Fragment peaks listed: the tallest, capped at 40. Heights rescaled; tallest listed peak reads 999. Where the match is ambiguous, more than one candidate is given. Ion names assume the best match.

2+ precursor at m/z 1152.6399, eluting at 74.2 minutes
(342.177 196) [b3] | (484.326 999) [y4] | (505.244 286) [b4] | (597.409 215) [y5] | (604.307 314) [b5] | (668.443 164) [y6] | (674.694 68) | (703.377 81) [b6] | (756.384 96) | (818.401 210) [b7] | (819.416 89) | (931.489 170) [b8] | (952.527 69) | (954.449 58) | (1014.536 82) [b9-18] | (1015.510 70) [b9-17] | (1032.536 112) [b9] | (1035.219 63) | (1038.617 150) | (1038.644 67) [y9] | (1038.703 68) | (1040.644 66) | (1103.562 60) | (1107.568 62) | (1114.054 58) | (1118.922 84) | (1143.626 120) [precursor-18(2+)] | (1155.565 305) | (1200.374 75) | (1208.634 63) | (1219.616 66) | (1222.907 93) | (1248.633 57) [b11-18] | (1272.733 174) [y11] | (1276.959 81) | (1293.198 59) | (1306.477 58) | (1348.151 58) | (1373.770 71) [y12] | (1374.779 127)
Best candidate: (+57.02)-VGQYVVDLTSFEQLALPVLR
Confidence: leaning, 75%

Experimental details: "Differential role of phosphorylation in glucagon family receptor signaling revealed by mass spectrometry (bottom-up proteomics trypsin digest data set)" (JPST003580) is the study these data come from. Sample: Homo sapiens. Sample conditions: strain: FreeStyle 293-F; material: cells; treatment: vehicle (DMSO); time: 10 min. Proteins were digested with trypsin.